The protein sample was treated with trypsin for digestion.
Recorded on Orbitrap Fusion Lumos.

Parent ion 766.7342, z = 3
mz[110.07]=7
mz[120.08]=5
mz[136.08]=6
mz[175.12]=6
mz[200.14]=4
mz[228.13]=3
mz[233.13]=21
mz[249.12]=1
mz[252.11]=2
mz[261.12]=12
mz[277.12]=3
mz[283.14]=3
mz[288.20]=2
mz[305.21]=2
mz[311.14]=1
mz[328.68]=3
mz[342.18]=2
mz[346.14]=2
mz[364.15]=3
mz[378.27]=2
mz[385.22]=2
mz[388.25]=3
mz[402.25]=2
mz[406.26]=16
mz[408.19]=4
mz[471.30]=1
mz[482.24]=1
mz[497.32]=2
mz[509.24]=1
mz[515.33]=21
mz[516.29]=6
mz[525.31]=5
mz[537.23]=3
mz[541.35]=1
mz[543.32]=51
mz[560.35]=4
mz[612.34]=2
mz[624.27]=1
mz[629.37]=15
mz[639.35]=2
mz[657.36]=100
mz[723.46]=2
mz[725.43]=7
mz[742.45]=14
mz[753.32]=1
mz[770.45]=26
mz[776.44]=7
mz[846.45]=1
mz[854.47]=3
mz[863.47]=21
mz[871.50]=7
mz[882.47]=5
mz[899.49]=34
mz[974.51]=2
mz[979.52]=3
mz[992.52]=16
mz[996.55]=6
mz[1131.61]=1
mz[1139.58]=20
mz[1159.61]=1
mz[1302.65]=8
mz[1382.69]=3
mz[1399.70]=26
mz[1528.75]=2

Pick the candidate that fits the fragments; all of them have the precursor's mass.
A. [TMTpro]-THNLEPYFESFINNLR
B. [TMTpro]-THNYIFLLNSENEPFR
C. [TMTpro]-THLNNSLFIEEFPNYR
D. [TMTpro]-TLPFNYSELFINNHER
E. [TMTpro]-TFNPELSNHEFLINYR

A - [TMTpro]-THNLEPYFESFINNLR.

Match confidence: 99%
Peak assignments: b3 at 657.36, b2 at 543.32, b5 at 899.49, y11 at 1399.70, b4 at 770.45, int. PY-CO at 233.13, y7 at 863.47, a2 at 515.33, y9 at 1139.58, y8 at 992.52, b1 at 406.26, y5 at 629.37, a4 at 742.45, int. PY at 261.12, y10 at 1302.65, y6 at 776.44, a5 at 871.50, Imm-H at 110.07, b6 at 996.55, y4 at 516.29, y1 at 175.12, Imm-Y at 136.08, b2-H2O at 525.31, b5-NH3 at 882.47, Imm-F at 120.08, int. PYF at 408.19, int. NL-CO at 200.14, int. EPYF at 537.23, int. YF-CO at 283.14, y11-NH3 at 1382.69, int. NL at 228.13, int. FE at 277.12, int. FES at 364.15, b6-NH3 at 979.52, y5-NH3 at 612.34, y2 at 288.20, y3 at 402.25, y8-H2O at 974.51, y12 at 1528.75, y3-NH3 at 385.22, int. INN at 342.18, int. FES-H2O at 346.14, int. HN at 252.11, b3-H2O at 639.35, a1 at 378.27, intact tag at 305.21, int. YF at 311.14, int. FE-CO at 249.12, a7 at 1131.61, b7 at 1159.61, int. PYFES at 624.27, y7-NH3 at 846.45